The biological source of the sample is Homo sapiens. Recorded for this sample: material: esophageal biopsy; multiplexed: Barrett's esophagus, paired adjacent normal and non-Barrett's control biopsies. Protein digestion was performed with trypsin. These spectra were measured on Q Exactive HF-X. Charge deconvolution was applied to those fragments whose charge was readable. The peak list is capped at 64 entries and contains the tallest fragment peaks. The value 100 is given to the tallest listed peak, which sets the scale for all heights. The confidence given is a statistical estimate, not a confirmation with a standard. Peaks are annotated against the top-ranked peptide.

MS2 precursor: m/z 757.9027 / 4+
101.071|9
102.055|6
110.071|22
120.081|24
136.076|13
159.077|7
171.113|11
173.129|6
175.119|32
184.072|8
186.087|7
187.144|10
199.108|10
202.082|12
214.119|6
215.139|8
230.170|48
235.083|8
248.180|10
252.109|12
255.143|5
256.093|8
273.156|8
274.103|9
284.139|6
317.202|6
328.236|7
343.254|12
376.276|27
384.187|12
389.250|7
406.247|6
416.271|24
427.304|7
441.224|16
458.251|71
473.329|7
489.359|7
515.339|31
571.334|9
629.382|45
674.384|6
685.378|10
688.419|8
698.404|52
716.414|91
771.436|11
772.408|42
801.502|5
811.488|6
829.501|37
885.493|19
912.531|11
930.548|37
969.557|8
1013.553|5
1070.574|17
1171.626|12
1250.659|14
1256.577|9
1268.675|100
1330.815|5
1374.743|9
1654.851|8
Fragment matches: 175.119 = y1 +R; 458.251 = y3 +PW; 571.334 = y4 +I; 685.378 = y5 +N; 772.408 = y6 +S; 885.493 = y7 +L; 1013.553 = y8 +Q; 1070.574 = y9 +G; 1171.626 = y10 +T; 1268.675 = y11 +P; 1654.851 = y15; 317.202 = b1 +(tmt)-S; 416.271 = b2 +V; 515.339 = b3 +V; 629.382 = b4 +N; 716.414 = b5 +S; 829.501 = b6 +I; 930.548 = b7 +T; 1374.743 = b12; 441.224 = y3-NH3; 1250.659 = y11-H2O; 698.404 = b5-H2O; 811.488 = b6-H2O; 912.531 = b7-H2O; 969.557 = b8-H2O; 688.419 = a5; 801.502 = a6; 159.077 = int TG; 171.113 = int PT-CO; 184.072 = int NS-H2O; 186.087 = int GQ; 187.144 = int IT-CO; 199.108 = int PT; 202.082 = int NS; 214.119 = int VN; 215.139 = int IT; 256.093 = int GDT-H2O; 274.103 = int GDT; 284.139 = int PW; 384.187 = int PTGQ; 101.071 = imm. Q; 230.170 = cleaved tag
Leading candidate: (tmt)-SVVNSITGSSNVGDTLPTGQLSNIPWR
Conf.: very strong
Modifications: a TMT 6/10/11-plex tag on the N-terminus
Calculated mass: 3027.5828 Da
Matched intensity: 80%
Bonds covered: 18 of 26
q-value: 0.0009
Species: Homo sapiens
Observed mass: 3027.582 Da